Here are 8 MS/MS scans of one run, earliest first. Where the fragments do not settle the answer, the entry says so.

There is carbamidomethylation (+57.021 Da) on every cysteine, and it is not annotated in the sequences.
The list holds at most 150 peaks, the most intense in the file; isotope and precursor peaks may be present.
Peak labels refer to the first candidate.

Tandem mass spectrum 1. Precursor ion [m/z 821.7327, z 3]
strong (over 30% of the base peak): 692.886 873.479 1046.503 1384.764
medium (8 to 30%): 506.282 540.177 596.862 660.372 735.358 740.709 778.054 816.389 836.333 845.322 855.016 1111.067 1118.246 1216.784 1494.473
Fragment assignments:
- y6, 660.37
- y8, 873.48
- y13, 1384.76
- y13(2+), 692.89
- y20(2+), 1046.50
- y21(3+), 740.71
- b8, 845.32
First choice: DQKGGDEDYAPGTQKNVSGEVIR (about even)

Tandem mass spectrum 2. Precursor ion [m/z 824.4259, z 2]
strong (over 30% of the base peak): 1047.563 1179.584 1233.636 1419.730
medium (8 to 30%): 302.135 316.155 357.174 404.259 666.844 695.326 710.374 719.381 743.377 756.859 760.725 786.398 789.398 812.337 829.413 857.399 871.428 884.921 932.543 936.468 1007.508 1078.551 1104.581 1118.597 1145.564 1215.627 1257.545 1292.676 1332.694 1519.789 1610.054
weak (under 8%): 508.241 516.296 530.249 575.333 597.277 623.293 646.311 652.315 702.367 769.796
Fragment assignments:
- y9, 932.54
- y10, 1047.56
- y11, 1118.60
- y12, 1233.64
- y13, 1332.69
- y13(2+), 666.84
- y14, 1419.73
- y14(2+), 710.37
- b3, 316.16
- b5, 530.25
- y12-H2O, 1215.63
- int SVD, 302.14
First choice: DISVDADGTSLAVKEK (highly likely)
Molecular formula: C69H118N18O28
Calculated monoisotopic mass: 1646.8363 Da
Precursor error: +0.6 ppm
Order taken from the database: D1-I2, G8-K16

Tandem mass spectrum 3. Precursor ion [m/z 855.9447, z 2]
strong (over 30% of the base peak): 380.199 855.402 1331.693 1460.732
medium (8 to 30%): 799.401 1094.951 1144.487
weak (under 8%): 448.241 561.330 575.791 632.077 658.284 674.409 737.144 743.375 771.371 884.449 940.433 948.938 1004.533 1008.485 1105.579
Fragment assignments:
- y4, 448.24
- y5, 561.33
- y6, 674.41
- y9, 1004.53
- y10, 1105.58
- y12, 1331.69
- y13, 1460.73
- y14(2+), 799.40
- b3, 380.20
- b10(2+), 575.79
- int PETGCL, 658.28
First choice: IHEPETGCLLIATEK (almost certain)
Molecular formula: C74H123N19O25S
Calculated monoisotopic mass: 1709.8658 Da
Precursor error: +5.3 ppm
Order taken from the database: P4-E5, G7-L9, A12-K15

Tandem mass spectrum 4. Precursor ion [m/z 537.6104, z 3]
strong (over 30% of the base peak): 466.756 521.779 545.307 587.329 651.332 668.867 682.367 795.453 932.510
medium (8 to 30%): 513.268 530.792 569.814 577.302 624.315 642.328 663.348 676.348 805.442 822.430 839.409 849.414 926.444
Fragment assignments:
- y4, 545.31
- y5, 682.37
- y6, 795.45
- y7, 932.51
- y7(2+), 466.76
- y8(2+), 530.79
- y9(2+), 587.33
- y10(2+), 668.87
- y8-H2O(2+), 521.78
First choice: [Gln->pyro-Glu]-QYYLQHIHELQR (almost certain)
Molecular formula: C74H107N21O20
Calculated monoisotopic mass: 1609.8001 Da
Precursor error: +5.7 ppm
Order taken from the database: Q1-Y2, E9-R12

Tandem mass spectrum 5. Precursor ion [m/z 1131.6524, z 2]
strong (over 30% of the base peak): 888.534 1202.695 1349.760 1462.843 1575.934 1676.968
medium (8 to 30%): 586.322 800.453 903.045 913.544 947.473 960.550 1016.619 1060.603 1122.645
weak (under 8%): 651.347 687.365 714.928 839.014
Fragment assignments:
- y8, 888.53
- y9, 1016.62
- y11, 1202.70
- y12, 1349.76
- y13, 1462.84
- y14, 1575.93
- y15, 1676.97
- y16(2+), 903.05
- y17(2+), 960.55
- b5, 586.32
- b6, 687.37
- b7, 800.45
- b8, 913.54
- b9, 1060.60
- precursor-H2O(2+), 1122.65
First choice: VKDDKTLLFGEKPVTVFGIR (highly likely)
Molecular formula: C105H172N26O29
Calculated monoisotopic mass: 2261.2784 Da
Precursor error: +5.3 ppm
Order taken from the database: V1-D3, G10-E11, P13-R20

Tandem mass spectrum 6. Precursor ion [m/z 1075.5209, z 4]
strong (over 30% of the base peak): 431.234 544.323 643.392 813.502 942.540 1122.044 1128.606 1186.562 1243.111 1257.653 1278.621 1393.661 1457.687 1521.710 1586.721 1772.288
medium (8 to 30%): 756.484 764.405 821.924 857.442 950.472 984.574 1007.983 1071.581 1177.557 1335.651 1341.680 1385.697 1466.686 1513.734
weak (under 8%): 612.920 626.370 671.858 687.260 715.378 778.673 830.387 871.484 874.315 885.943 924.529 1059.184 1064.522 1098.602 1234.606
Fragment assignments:
- y3, 431.23
- y4, 544.32
- y5, 643.39
- y6, 756.48
- y7, 813.50
- y8, 942.54
- y9, 1071.58
- y10, 1128.61
- y11, 1257.65
- y12, 1385.70
- b8, 871.48
- b9, 984.57
- b10, 1098.60
- b12, 1341.68
- b14(2+), 764.41
- b15(2+), 821.92
- b16(2+), 857.44
- b17(2+), 885.94
- b18(2+), 950.47
- b19(2+), 1007.98
- b20(2+), 1064.52
- b21(2+), 1122.04
- b22(2+), 1186.56
- b23(2+), 1243.11
- b24(2+), 1278.62
- b25(2+), 1335.65
- b27(2+), 1457.69
- b28(2+), 1521.71
- b33(2+), 1772.29
- y5-NH3, 626.37
- y8-H2O, 924.53
- b22-H2O(2+), 1177.56
- b23-NH3(2+), 1234.61
First choice: KKPTESSLLNNESVDAGEDLDEIANDEQEGEEGIVLQQR (almost certain)
Molecular formula: C177H288N50O74
Calculated monoisotopic mass: 4298.0310 Da
Precursor error: +5.5 ppm
Order taken from the database: K1-L8, N11-E12, S13-V14, D26-E27, Q37-R39

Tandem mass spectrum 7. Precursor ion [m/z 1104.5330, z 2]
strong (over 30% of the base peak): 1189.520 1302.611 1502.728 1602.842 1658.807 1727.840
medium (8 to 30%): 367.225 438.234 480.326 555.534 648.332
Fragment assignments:
- y4, 438.23
- y10, 1189.52
- y11, 1302.61
- y13, 1502.73
- y15, 1658.81
- y6-H2O, 648.33
- y16-H2O, 1727.84
First choice: YPTTSGVSILDTCFDLSGFK (highly likely)
Molecular formula: C99H150N22O33S
Calculated monoisotopic mass: 2207.0456 Da
Precursor error: +2.6 ppm
Order taken from the database: Y1-S5, G6-V7, S8-I9, D11-L16, S17-K20

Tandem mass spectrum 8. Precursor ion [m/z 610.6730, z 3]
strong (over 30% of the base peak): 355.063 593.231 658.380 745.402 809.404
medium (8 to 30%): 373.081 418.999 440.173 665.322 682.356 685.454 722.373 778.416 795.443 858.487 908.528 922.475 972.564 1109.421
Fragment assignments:
- y6, 722.37
- y7, 809.40
- y16(2+), 858.49
- b7, 682.36
- b8, 795.44
- b9, 908.53
- y7-CH4SO, 745.40
- b7-NH3, 665.32
- b8-NH3, 778.42
First choice: NLANPTALLLSGVM[Oxidation]MLR (about even); alternatively NLANPTALLLSGVMM[Oxidation]LR (less likely)
Same sequence; the site is what is uncertain.

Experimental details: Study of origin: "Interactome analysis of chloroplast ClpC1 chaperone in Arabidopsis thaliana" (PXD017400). The sample originates from Arabidopsis thaliana. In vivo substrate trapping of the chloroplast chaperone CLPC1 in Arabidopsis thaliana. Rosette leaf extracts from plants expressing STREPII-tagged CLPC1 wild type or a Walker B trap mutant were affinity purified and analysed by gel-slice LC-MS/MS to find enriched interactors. Digestion was done with trypsin. Instrument used: Q Exactive.